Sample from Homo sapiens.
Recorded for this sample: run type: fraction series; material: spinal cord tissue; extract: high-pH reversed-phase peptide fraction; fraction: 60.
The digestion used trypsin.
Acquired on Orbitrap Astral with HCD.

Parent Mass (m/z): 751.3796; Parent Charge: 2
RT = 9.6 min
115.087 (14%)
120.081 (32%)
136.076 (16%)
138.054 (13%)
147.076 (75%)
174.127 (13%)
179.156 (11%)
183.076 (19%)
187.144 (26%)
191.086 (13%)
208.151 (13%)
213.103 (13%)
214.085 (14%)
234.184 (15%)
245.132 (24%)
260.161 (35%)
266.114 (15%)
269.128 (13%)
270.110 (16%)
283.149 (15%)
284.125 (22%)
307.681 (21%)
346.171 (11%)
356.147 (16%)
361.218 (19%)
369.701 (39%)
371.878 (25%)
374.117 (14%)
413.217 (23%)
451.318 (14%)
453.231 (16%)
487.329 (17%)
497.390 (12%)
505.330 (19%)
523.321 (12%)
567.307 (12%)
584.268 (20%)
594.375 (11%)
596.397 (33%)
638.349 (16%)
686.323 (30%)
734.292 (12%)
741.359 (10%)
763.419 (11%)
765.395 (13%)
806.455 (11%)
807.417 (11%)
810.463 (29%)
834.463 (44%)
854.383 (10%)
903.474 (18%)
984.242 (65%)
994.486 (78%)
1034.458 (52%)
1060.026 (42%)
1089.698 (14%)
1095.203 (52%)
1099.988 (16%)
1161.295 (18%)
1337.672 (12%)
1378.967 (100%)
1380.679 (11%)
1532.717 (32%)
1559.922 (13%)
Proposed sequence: (tmtpro)-SIEEAC(cam)FTLQ [confident]
Calculated monoisotopic mass: 1500.7455 Da
Intensity explained: 23%
Backbone bonds with an ion: 6 of 9
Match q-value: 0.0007
From protein: Microtubule-associated protein 1B (MAP1B, P46821)
Taxon: Homo sapiens
Peptide ends: one end was not made by the enzyme
Peaks accounted for: 120.081 -> Imm-F; 147.076 -> y1; 260.161 -> y2; 487.329 -> b2-H2O; 505.330 -> b2; 763.419 -> b4; 806.455 -> a5; 834.463 -> b5; 994.486 -> b6; 1337.672 -> b9-H2O